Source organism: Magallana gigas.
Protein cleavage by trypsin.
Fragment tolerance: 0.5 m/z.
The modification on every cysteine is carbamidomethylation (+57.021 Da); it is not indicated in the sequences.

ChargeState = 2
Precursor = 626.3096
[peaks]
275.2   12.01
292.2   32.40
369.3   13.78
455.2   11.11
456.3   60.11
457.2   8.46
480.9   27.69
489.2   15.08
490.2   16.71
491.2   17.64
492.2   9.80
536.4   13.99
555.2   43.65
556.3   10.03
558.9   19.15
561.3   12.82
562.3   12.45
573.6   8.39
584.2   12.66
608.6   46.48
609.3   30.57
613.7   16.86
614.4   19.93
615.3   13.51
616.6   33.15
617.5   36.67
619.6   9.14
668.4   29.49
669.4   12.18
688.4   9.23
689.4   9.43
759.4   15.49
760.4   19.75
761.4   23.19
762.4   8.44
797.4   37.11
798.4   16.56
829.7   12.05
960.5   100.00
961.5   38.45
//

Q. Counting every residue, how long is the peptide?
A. Residues: 10.

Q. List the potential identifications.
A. YQYELVSHGR, probability 99%

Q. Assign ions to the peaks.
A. 275.2: b2-NH3+; 292.2: b2+; 369.3: y3+; 455.2: b3+; 456.3: y4+; 457.2: y4+ isotope; 480.9: y8++; 555.2: y5+; 584.2: b4+; 617.5: precursor-H2O++; 668.4: y6+; 669.4: y6+ isotope; 797.4: y7+; 798.4: y7+ isotope; 960.5: y8+; 961.5: y8+ isotope

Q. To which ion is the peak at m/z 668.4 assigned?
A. The ion y6+ accounts for m/z 668.4: the last 6 residues (LVSHGR), charge 1+.

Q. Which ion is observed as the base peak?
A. The ion observed at m/z 960.5 is y8+. It represents the last 8 residues (YELVSHGR), charge 1+.

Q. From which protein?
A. Uncharacterized protein (A0A8W8M1D6), residues 347 to 356; it is shared, with other genes numbering 4.

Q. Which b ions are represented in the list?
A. b2, b3 and b4.